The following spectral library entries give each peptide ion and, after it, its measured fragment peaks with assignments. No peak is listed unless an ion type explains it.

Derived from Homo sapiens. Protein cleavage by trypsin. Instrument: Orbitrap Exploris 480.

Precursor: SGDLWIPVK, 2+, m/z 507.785
117.066 16 a2
145.060 32 b2
147.113 26 y1
159.092 15 W immonium
169.134 13 internal-PV-CO
197.129 13 internal-PV
211.144 3 internal-IP
229.117 3 internal-DL
246.180 8 y2
260.091 55 b3
272.176 8 internal-LW-CO
300.171 10 internal-LW
325.224 3 y3-H2O
343.234 100 y3
373.172 6 b4
415.198 6 internal-DLW
456.316 23 y4
472.221 3 internal-GDLW
531.257 4 a5
559.251 8 b5
642.397 24 y5
672.335 3 b6
755.482 10 y6
870.508 8 y7
927.529 5 y8
Match confidence: firm, 99%